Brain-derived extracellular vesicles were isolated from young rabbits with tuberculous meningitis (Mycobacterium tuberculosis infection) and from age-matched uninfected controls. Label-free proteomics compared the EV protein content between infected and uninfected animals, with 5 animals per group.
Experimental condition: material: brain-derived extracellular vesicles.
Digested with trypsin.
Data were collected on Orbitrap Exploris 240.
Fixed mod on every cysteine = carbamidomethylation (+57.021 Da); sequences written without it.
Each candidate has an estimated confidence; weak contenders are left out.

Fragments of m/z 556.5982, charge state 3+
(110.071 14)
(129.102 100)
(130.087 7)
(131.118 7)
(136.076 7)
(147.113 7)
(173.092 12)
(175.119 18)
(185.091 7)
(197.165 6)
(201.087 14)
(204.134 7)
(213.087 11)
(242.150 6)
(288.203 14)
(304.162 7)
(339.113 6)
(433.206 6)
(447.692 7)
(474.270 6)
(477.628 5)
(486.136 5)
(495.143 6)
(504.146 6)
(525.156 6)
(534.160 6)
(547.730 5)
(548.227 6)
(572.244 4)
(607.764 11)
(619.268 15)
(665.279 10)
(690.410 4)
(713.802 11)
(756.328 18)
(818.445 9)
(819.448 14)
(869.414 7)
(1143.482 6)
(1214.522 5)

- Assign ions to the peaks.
  110.071 imm. H
175.119 y1
304.162 y2
433.206 y3
548.227 y4
572.244 y10++
607.764 y11++
619.268 y5
665.279 y12++
713.802 y13++
756.328 y6
869.414 y7
1143.482 y10
1214.522 y11

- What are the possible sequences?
  KIPDAGGCLHADEER
Est. probability: 0.99